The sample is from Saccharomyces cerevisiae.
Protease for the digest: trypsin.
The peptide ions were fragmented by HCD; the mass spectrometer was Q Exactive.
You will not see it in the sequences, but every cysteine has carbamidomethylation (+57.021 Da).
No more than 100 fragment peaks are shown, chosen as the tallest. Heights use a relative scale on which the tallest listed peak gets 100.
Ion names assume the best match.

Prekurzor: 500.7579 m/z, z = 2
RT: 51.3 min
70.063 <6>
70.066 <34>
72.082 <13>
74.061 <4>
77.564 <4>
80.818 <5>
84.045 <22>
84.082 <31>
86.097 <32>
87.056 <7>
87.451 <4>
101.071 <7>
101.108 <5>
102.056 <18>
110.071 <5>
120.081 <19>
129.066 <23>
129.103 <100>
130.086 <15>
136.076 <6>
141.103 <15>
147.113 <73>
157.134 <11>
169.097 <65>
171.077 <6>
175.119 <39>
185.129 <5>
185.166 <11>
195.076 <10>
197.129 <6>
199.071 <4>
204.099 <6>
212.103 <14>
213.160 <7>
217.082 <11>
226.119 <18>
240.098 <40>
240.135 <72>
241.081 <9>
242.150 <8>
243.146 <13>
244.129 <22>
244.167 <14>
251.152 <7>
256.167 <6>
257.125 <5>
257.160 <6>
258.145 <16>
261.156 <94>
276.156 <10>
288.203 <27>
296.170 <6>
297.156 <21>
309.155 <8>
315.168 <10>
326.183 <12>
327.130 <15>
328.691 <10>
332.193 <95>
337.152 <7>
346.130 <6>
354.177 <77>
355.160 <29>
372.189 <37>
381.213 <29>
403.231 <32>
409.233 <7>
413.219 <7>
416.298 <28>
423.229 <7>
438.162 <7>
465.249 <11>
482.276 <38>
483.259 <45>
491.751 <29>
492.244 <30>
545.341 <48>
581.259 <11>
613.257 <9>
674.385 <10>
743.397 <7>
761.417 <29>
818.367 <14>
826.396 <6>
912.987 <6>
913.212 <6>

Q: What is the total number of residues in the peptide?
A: 8 residues.

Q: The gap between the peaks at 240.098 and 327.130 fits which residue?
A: The gap comes to 87.032. The residue that fits is serine (S), residue mass 87.032.

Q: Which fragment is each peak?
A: 175.119 [y1], 288.203 [y2], 416.298 [y3], 545.341 [y4], 674.385 [y5], 761.417 [y6], 381.213 [y6++], 240.098 [b2], 327.130 [b3], 826.396 [b7], 328.691 [y5-H2O++], 438.162 [b4-H2O], 84.045 [a1], 212.103 [a2], 491.751 [precursor-H2O++], 492.244 [precursor-NH3++], 84.082 [K-NH3 immonium], 86.097 [L/I immonium], 101.071 [Q immonium], 101.108 [K immonium], 102.056 [E immonium]

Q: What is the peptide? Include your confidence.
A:
  (pyro)-QQSEEKLR, high

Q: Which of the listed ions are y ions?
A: y1, y2, y3, y4, y5 and y6.